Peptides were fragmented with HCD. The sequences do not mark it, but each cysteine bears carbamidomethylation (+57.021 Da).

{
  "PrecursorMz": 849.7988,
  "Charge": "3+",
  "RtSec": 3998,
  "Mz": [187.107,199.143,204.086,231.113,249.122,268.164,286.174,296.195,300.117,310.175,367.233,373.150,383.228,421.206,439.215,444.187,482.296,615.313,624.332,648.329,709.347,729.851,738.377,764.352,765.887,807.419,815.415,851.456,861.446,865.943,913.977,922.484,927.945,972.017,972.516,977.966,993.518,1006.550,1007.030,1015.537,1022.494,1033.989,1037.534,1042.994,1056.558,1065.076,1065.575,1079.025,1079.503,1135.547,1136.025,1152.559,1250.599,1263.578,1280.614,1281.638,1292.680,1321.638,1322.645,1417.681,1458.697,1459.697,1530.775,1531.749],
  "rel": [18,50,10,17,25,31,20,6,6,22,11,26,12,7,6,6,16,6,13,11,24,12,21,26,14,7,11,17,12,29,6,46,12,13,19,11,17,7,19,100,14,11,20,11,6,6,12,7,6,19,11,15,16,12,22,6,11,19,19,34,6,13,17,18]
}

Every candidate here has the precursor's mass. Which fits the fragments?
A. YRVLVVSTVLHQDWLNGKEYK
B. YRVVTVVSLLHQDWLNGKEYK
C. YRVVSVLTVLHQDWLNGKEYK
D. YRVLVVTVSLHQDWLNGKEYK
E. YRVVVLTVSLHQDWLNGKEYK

YRVVSVLTVLHQDWLNGKEYK, labeled C. Matches among the b and y ions: 15 for A, 15 for B, 18 for C, 13 for D and 14 for E.

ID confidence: 0.99
Ions assigned: y2 (310.18), y3 (439.22), y5 (624.33), y6 (738.38), y7 (851.46), y8 (1037.53), y9 (1152.56), y10 (1280.61), y11 (1417.68), y11^2 (709.35), y12 (1530.78), y12^2 (765.89), y13^2 (815.42), y14^2 (865.94), y15^2 (922.48), y16^2 (972.02), y17^2 (1015.54), y18^2 (1065.08), y3-H2O (421.21), y9-NH3 (1135.55), y10-NH3 (1263.58), y15-NH3^2 (913.98), y17-NH3^2 (1007.03), y18-NH3^2 (1056.56), int. VS (187.11), int. VV (199.14), int. VVS-H2O (268.16), int. VVS (286.17), y16^2 M+1 (972.52), y18^2 M+1 (1065.58)